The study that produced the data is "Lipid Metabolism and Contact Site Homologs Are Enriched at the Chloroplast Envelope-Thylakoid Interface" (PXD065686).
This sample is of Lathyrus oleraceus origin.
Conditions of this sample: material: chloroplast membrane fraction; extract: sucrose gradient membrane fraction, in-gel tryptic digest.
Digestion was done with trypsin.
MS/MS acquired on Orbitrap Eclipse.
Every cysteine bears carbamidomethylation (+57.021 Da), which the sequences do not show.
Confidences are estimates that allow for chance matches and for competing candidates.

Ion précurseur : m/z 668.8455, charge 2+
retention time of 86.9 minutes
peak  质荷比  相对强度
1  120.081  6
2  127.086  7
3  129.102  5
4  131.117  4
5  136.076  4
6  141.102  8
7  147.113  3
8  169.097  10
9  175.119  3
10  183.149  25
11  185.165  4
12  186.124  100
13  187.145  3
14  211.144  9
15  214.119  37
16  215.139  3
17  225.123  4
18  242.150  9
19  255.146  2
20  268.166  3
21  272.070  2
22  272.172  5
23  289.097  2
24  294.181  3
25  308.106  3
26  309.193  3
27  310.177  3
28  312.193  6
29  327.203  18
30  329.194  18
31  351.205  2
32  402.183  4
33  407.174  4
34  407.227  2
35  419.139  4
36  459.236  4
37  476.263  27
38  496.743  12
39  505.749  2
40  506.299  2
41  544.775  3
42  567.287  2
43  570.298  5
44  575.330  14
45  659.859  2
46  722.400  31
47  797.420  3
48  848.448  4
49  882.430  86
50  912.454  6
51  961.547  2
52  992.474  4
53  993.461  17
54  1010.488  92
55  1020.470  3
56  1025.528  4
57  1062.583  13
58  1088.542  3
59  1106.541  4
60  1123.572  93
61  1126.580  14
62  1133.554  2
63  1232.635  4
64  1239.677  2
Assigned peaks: y_1 +R at 175.119, y_2 +P at 272.172, y_3 +G at 329.194, y_4 +F at 476.263, y_5 +V at 575.330, y_6 +F at 722.400, y_7 +C at 882.430, y_8 +Q at 1010.488, y_8^2+ at 505.749, y_9 +L at 1123.572, b_2 +NV at 214.119, b_3 +L at 327.203, y_2-NH3 at 255.146, y_4-NH3 at 459.236, y_8-NH3 at 993.461, y_9-NH3 at 1106.541, b_3-H2O at 309.193, b_3-NH3 at 310.177, a_2 at 186.124, internal-LQ at 242.150, internal-QC at 289.097, internal-CF at 308.106, internal-LQC at 402.183, internal-CFV at 407.174, Imm-F at 120.081
Rank 1: NVLQCFVFGPR
Match confidence: 99%
Theoretical neutral mass: 1335.6758 Da
Precursor error: +0.5 ppm
Share of listed intensity explained: 74%
Protein's organism: Pisum sativum
Residues whose order the peaks leave open: N1-V2